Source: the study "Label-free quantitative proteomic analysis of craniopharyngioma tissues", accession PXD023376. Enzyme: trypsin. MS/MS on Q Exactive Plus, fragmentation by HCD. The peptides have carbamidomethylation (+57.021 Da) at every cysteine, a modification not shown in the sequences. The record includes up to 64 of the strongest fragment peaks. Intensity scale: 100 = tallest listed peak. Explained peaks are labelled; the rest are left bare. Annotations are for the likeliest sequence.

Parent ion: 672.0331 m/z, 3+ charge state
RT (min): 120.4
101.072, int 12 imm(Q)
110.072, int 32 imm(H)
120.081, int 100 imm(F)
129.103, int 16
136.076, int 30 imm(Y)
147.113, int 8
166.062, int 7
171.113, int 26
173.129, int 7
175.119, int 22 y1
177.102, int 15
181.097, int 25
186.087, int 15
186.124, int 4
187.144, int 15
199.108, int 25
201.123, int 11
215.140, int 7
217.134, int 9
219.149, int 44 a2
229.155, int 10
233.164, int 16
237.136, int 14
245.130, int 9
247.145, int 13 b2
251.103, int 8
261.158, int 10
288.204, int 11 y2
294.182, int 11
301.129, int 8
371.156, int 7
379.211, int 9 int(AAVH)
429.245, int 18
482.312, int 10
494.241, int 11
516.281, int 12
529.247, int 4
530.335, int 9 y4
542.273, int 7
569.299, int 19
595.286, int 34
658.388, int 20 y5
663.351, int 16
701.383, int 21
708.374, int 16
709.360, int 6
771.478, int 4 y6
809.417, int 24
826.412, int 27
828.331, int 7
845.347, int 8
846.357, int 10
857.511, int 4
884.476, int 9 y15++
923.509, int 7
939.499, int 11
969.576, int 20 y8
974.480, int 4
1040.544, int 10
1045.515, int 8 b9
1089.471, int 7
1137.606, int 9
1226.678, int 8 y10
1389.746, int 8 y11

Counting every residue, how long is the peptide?
The peptide has 17 residues.

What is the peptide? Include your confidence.
1. FVAAVHYEQPTIQIELR	0.99